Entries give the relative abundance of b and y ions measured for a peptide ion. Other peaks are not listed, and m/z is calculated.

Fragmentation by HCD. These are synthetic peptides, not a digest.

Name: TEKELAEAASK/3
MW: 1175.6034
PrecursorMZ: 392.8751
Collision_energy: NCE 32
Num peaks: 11
147.113 49 y1
231.098 17 b2
234.145 90 y2
305.182 55 y3
376.219 100 y4
488.235 30 b4
505.262 47 y5
576.299 23 y6
601.319 14 b5
672.356 23 b6
689.383 13 y7

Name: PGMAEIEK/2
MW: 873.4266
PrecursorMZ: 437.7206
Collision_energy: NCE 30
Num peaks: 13
147.113 24 y1
155.081 27 b2
276.155 15 y2
286.122 10 b3
357.159 8 b4
389.239 13 y3
486.202 21 b5
518.282 8 y4
589.319 21 y5
599.286 6 b6
720.360 25 y6
728.328 4 b7
777.381 100 y7

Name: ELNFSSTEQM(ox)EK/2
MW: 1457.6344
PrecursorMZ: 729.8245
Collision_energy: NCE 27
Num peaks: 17
147.113 5 y1
243.134 17 b2
276.155 4 y2
357.177 30 b3
423.191 10 y3
478.205 1 y8²⁺
504.245 8 b4
551.249 12 y4
551.740 5 y9²⁺
591.277 4 b5
608.761 5 y10²⁺
680.292 16 y5
781.340 23 y6
868.372 53 y7
955.404 100 y8
1102.472 32 y9
1216.515 29 y10

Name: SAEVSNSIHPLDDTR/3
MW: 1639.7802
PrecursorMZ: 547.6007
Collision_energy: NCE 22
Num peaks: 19
159.076 34 b2
276.167 18 y2
288.119 29 b3
358.682 2 y6²⁺
387.187 8 b4
391.194 1 y3
427.212 6 y7²⁺
474.219 2 b5
483.754 3 y8²⁺
527.270 9 y9²⁺
584.291 13 y10²⁺
619.305 7 y5
627.807 97 y11²⁺
677.341 79 y12²⁺
716.357 11 y6
733.842 1 b14²⁺
741.863 100 y13²⁺
777.381 5 y14²⁺
853.416 6 y7

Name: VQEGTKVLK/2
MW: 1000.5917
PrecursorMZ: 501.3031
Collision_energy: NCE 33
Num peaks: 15
147.113 31 y1
228.134 47 b2
260.197 10 y2
357.177 6 b3
359.265 9 y3
387.740 2 y7²⁺
451.769 17 y8²⁺
487.360 5 y4
588.408 4 y5
643.341 3 b6
645.429 35 y6
742.409 8 b7
774.472 100 y7
855.493 6 b8
902.531 11 y8

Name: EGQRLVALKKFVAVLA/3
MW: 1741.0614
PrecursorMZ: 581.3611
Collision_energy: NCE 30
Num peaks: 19
187.071 1 b2
203.139 42 y2
292.661 2 b5²⁺
302.207 1 y3
342.195 3 b6²⁺
377.714 2 b7²⁺
471.231 2 b4
562.351 2 b10²⁺
584.315 5 b5
635.885 3 b11²⁺
683.383 7 b6
685.419 13 b12²⁺
720.938 30 b13²⁺
747.476 1 y7
754.421 8 b7
770.472 100 b14²⁺
827.014 9 b15²⁺
867.505 8 b8
995.600 4 b9

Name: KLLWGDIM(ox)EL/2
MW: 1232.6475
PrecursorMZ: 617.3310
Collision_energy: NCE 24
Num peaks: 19
132.102 16 y1
242.186 7 b2
261.145 23 y2
355.270 34 b3
408.180 28 y3
413.745 2 b7²⁺
487.262 41 b8²⁺
521.264 7 y4
541.350 42 b4
551.784 62 b9²⁺
598.371 6 b5
636.291 2 y5
693.312 16 y6
713.398 17 b6
826.482 52 b7
879.392 35 y7
973.518 100 b8
992.476 9 y8
1102.560 53 b9

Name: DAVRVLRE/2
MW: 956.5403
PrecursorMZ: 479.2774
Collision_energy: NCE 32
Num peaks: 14
148.060 5 y1
187.071 18 b2
286.140 3 b3
304.162 4 y2
336.711 2 y5²⁺
386.245 4 y6²⁺
405.751 17 b7²⁺
417.246 9 y3
421.764 100 y7²⁺
442.241 7 b4
516.314 19 y4
541.309 7 b5
654.393 13 b6
672.415 3 y5

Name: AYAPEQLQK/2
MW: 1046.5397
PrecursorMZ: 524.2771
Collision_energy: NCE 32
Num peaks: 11
147.113 6 y1
235.108 87 b2
275.171 5 y2
306.145 12 b3
371.708 73 y6²⁺
388.255 7 y3
407.227 14 y7²⁺
516.314 10 y4
645.357 14 y5
742.409 100 y6
813.446 54 y7

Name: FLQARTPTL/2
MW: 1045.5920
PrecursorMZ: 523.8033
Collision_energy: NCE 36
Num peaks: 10
132.102 6 y1
261.160 11 b2
330.202 6 y3
587.351 5 y5
616.357 6 b5
658.388 40 y6
717.404 4 b6
786.447 100 y7
899.531 10 y8
915.505 4 b8

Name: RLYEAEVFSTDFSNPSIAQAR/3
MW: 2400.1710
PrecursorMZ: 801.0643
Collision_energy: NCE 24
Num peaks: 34
175.119 4 y1
246.156 7 y2
371.714 41 y7²⁺
374.215 7 y3
428.735 7 y8²⁺
431.227 7 b7²⁺
445.252 28 y4
504.761 9 b8²⁺
545.786 2 y10²⁺
548.277 7 b9²⁺
558.336 7 y5
562.298 4 b4
633.336 4 b5
645.368 11 y6
656.314 13 b11²⁺
729.849 7 b12²⁺
742.421 100 y7
762.378 24 b6
770.873 4 y14²⁺
773.365 11 b13²⁺
856.464 22 y8
861.446 48 b7
943.496 33 y9
1008.515 28 b8
1078.518 2 b19²⁺
1090.564 13 y10
1095.547 13 b9
1196.595 4 b10
1205.591 9 y11
1311.622 22 b11
1393.671 4 y13
1458.690 4 b12
1545.722 4 b13
1659.765 9 b14